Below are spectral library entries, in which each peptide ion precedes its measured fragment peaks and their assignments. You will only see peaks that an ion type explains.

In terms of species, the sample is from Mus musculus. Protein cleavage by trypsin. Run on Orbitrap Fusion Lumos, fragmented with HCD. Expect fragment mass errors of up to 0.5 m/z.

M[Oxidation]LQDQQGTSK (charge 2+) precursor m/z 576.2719
"129.17","60" "y1-H2O+"; "147.12","47" "y1+"; "233.09","75" "a2+"; "243.09","40" "b2-H2O+"; "261.11","32" "b2+"; "317.16","19" "y3-H2O+"
"389.35","18" "b3+"; "446.29","27" "y8++"; "504.15","23" "b4+"; "520.07","28" "y5+"; "567.16","94" "p-H2O++"; "760.38","27" "b6+"
"763.26","51" "y7+"; "764.35","29" "y7+ isotope"; "817.35","39" "b7+"; "818.53","21" "b7+ isotope"; "874.36","38" "y8-NH3+"; "891.39","100" "y8+"
"892.40","23" "y8+ isotope"; "918.35","33" "b8+"; "919.36","22" "b8+ isotope"; "1004.48","21" "y9+"
Assignment confidence: 99%

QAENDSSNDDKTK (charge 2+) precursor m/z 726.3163
"200.07","15" "b2+"; "248.21","7" "y2+"; "415.19","11" "a4+"; "541.23","24" "b5-NH3+"; "628.18","8" "b6-NH3+"; "704.25","10" "a7+"
"717.26","100" "p-H2O++"; "894.33","22" "y8+"; "961.22","15" "b9+"; "1123.41","32" "y10+"; "1252.44","26" "y11+"; "1253.45","11" "y11+ isotope"
Assignment confidence: 99%

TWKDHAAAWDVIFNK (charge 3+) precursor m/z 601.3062
"147.12","100" "y1+"; "159.06","18" "imm. W"; "244.08","14" "y2-NH3+"; "260.09","22" "a2+"; "370.22","13" "b6++"; "405.66","19" "b7++"
"408.10","16" "y3+"; "441.27","24" "b8++"; "461.30","11" "y7++"; "521.19","21" "y4+"; "583.20","34" "b10-H2O++ or b10-NH3++"; "591.71","38" "b10++"
"620.37","15" "y5+"; "641.20","15" "b11++"; "668.33","15" "b5+"; "697.78","14" "b12++"; "735.31","46" "y6+"; "736.27","10" "y6+ isotope"
"757.78","33" "y13++"; "810.28","12" "b7+"; "881.34","17" "b8+"; "921.41","27" "y7+"; "922.38","13" "y7+ isotope"; "992.38","17" "y8+"
"993.46","13" "y8+ isotope"; "1063.47","18" "y9+"
Assignment confidence: 99%

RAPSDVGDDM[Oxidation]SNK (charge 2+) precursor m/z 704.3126
"129.17","24" "a1+ or y1-H2O+"; "147.14","31" "y1+"; "228.15","10" "b2+"; "330.11","22" "y3-H2O+"; "412.32","11" "b4+"; "495.20","39" "y4+"
"499.23","15" "a5+"; "527.23","79" "b5+"; "528.16","10" "b5+ isotope"; "610.17","21" "y5+"; "626.19","19" "b6+ or y12++"; "695.37","100" "p-H2O++"
"798.31","22" "b8+"; "799.43","10" "b8+ isotope"; "881.36","24" "y8+"; "1180.49","15" "y11+"
Assignment confidence: 99%

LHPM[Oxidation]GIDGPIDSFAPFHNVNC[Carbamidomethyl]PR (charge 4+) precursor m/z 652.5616
"175.09","6" "y1+"; "233.17","6" "b2-H2O+"; "251.18","13" "b2+"; "419.24","11" "b8++"; "467.71","20" "b9++"; "495.22","6" "b4+"
"522.29","19" "y8++"; "546.13","9" "y4+"; "552.23","7" "b5+"; "570.74","46" "y9++"; "606.24","28" "y10++"; "665.26","16" "b6+"
"666.28","7" "b6+ isotope"; "679.73","22" "y11++"; "723.27","37" "y12++"; "759.40","13" "y6+"; "760.37","6" "y6+ isotope"; "780.21","8" "b7+"
"780.75","93" "y13++"; "837.40","100" "b8+ or y14++"; "886.35","8" "y15++"; "896.40","10" "y7+"; "1043.50","9" "y8+"; "1044.45","6" "y8+ isotope"
"1140.47","18" "y9+"; "1141.39","13" "y9+ isotope"
Assignment confidence: 99%